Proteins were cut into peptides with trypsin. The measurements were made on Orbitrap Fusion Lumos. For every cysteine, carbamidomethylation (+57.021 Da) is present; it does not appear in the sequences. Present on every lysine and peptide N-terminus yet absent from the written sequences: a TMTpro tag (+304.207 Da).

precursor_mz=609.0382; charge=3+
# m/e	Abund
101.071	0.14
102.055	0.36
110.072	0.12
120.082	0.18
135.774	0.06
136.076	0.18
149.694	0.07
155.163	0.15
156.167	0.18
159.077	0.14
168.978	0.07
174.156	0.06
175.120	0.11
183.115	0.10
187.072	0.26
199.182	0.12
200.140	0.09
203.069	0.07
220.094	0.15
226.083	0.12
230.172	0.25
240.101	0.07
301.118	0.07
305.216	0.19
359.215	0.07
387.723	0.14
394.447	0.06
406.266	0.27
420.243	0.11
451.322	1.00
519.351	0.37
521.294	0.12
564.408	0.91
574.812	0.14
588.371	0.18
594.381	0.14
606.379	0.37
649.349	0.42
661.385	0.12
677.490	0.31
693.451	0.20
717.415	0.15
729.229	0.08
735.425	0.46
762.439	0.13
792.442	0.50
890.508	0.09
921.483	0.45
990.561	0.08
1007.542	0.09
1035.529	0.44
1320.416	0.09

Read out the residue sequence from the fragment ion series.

The neutral mass is 1824.093 Da for the 3+ precursor at m/z 609.0382.

From a start of water plus a proton (19.018), the y ions read from the C-terminal end:
y1 451.322: +432.304 = K(+304.21)
y2 564.408: +113.086 = L/I
y3 677.490: +113.082 = L/I
Going from the last y ion to the whole peptide (MH+): 1147.61 = a stretch that the mass alone does not identify

b ions in order from the N-terminus, measured from a proton (1.007):
b1 406.266: +405.259 = T with the terminal +304.21
b2 519.351: +113.085 = L/I
b3 606.379: +87.028 = S
b4 735.425: +129.046 = E
b5 792.442: +57.017 = G
b6 921.483: +129.041 = E
b7 1035.529: +114.046 = N

Across the two ladders, b 1035.529 to the complement of y 677.490: 113.09 = L/I

It matches TISEGENLLLK, which is 1824.085 Da by calculation. Telling L from I takes more than these masses.

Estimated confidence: 0.99
Identified fragments: 451.322 y1, 564.408 y2, 792.442 b5, 735.425 b4, 921.483 b6, 1035.529 b7, 519.351 b2, 606.379 b3, 102.055 immonium E, 677.490 y3, 406.266 b1, 187.072 internal EG, 305.216 tag ion, 588.371 b3-H2O, 717.415 b4-H2O, 159.077 internal EG-CO, 1007.542 a7, 301.118 internal GEN